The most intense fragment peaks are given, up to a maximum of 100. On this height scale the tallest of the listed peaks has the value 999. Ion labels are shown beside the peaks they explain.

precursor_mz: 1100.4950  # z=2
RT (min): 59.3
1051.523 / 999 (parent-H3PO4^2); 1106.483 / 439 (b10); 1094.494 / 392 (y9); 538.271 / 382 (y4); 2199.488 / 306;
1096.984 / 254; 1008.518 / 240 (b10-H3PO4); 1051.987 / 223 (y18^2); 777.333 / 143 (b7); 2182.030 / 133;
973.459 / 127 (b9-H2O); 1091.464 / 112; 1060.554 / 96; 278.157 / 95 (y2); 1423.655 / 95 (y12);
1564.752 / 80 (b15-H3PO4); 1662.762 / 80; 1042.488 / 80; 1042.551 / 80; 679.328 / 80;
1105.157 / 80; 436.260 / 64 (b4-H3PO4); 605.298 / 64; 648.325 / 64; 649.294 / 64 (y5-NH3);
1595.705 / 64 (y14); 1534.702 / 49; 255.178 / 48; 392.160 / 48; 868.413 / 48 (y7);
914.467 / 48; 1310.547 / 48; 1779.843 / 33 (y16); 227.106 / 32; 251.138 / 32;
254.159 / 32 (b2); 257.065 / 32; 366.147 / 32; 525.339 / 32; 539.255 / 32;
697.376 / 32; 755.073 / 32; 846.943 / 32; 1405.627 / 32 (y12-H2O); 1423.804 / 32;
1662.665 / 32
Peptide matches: {"PRS(+79.97)LAGDLTDPEMAQPYMK": "99%"}
PTMs: phosphorylation on S3
Intensity explained: 64%
Bond coverage: 9 of 18
Neutral mass: 2198.975 Da

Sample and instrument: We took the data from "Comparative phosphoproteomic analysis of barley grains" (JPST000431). The study asks how abscisic acid signalling through protein phosphorylation changes during after-ripening, when barley seed dormancy is lost. Phosphoproteomes of embryos from barley grains were compared. Experimental condition: organism: Hordeum vulgare; material: seed embryo; extract: phosphopeptide enrichment (HAMMOC). The digesting enzyme was trypsin. MS instrument: TripleTOF 5600.